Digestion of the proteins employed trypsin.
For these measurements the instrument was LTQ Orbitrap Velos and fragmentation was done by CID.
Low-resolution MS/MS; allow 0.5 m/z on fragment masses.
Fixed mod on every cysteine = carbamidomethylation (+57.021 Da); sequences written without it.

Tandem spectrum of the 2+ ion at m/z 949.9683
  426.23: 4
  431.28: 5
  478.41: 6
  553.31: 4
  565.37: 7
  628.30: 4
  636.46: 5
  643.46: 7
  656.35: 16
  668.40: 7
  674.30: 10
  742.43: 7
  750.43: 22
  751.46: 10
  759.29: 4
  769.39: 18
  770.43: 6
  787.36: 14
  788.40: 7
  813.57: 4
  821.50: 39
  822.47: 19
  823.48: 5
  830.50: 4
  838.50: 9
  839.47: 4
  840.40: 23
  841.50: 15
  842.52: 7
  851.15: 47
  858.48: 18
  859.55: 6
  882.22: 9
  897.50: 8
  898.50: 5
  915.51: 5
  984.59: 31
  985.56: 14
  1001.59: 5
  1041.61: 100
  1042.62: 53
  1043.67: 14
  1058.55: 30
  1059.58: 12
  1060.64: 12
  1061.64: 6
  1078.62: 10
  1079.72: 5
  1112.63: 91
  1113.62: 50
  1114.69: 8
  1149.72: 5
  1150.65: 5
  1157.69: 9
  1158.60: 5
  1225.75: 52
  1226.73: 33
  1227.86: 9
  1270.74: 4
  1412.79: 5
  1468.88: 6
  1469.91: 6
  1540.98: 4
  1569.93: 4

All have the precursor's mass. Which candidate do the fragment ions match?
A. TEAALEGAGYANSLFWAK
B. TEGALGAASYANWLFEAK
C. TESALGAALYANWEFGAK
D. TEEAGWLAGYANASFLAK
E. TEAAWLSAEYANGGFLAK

The answer is D, TEEAGWLAGYANASFLAK. Compare the matched b and y ions: 2 for A, 2 for B, 1 for C, 18 for D and 4 for E.

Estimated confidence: 99%
Marked peaks:
- 431.28: b4
- 478.41: y4
- 565.37: y5
- 636.46: y6
- 656.35: b6-H2O
- 674.30: b6
- 750.43: y7
- 751.46: y7 M+1
- 769.39: b7-H2O
- 787.36: b7
- 788.40: b7 M+1
- 821.50: y8
- 822.47: y8 M+1
- 830.50: a8
- 840.40: b8-H2O
- 841.50: b8-H2O M+1
- 858.48: b8
- 859.55: b8 M+1
- 897.50: b9-H2O
- 915.51: b9
- 984.59: y9
- 985.56: y9 M+1
- 1041.61: y10
- 1042.62: y10 M+1
- 1060.64: b10-H2O
- 1061.64: b10-H2O M+1
- 1078.62: b10
- 1079.72: b10 M+1
- 1112.63: y11
- 1113.62: y11 M+1
- 1149.72: b11
- 1225.75: y12
- 1226.73: y12 M+1
- 1468.88: y14
- 1469.91: y14 M+1